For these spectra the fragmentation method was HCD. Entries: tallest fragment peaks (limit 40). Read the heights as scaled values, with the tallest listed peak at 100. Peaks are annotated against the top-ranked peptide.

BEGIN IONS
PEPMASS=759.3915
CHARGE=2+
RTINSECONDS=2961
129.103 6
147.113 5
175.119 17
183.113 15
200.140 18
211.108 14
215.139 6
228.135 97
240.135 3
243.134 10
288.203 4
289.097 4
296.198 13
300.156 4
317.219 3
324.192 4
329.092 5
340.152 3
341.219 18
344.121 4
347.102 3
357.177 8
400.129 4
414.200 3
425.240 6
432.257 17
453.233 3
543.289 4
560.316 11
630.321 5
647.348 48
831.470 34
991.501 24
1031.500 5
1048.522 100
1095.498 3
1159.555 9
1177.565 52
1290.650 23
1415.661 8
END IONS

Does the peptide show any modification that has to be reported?
Yes, the peptide carries carbamidomethylation on C6.

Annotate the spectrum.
{"y1+ +R": 175.119, "y2+ +L": 288.203, "y4+ +GS": 432.257, "y5+ +Q": 560.316, "y6+ +S": 647.348, "y8+ +AL": 831.470, "y9+ +C[+57.0215]": 991.501, "y10+ +G": 1048.522, "y11+ +E": 1177.565, "y12+ +L": 1290.650, "b2+ +LN": 228.135, "b3+ +L": 341.219, "y5-NH3+": 543.289, "y6-NH3+": 630.321, "y10-NH3+": 1031.500, "y11-H2O+": 1159.555, "b2-NH3+": 211.108, "b3-NH3+": 324.192, "b4-NH3+": 453.233, "a2+": 200.140, "int LE-CO": 215.139, "int LE": 243.134, "int GC[+57.0215]A": 289.097, "int LEG": 300.156, "int EGC[+57.0215]-H2O": 329.092, "int EGC[+57.0215]": 347.102, "int NLE": 357.177, "int NLEG": 414.200}

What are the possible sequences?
{"LNLEGC[+57.0215]ALSQGSLR": "99%"}

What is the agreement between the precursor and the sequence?
Calc. m/z 759.3907, error +1.1 ppm.

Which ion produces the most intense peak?
The peak at m/z 1048.522 is the ion y10+, which here means the last 10 residues (GCALSQGSLR), charge 1+.